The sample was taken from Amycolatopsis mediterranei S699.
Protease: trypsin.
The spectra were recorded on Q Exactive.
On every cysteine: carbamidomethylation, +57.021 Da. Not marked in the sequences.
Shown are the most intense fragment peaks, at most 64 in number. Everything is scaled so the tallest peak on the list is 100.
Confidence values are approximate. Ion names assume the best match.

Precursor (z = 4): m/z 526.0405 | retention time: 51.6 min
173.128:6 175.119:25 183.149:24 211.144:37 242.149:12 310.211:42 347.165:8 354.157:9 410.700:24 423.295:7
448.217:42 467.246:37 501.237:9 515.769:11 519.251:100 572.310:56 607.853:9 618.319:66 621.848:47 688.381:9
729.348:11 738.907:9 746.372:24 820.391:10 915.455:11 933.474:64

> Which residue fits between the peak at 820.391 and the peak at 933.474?
The peaks are 113.083 apart, matching leucine or isoleucine (L/I) with residue mass 113.084.

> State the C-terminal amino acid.
R, that is, arginine.

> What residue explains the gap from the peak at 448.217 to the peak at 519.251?
Gap 71.034: alanine (A), residue mass 71.037.

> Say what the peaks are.
| m/z | ion |
|---|---|
| 175.119 | y1 |
| 347.165 | y3 |
| 448.217 | y4 |
| 519.251 | y5 |
| 618.319 | y6 |
| 746.372 | y7 |
| 354.157 | b6++ |
| 820.391 | b7 |
| 410.700 | b7++ |
| 933.474 | b8 |
| 467.246 | b8++ |
| 515.769 | b9++ |
| 572.310 | b10++ |
| 621.848 | b11++ |
| 501.237 | y5-H2O |
| 729.348 | y7-NH3 |
| 915.455 | b8-H2O |
| 183.149 | internal IP-CO |
| 211.144 | internal IP |
| 242.149 | internal LQ |
| 310.211 | internal PLV |
| 423.295 | internal IPLV |

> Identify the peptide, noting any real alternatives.
HTTETHLIPLVLQVATGDR, 99%

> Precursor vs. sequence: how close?
Calculated m/z: 526.0405; error: +0.1 ppm.

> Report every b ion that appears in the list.
b6, b7, b8, b9, b10 and b11.

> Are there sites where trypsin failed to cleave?
None were missed.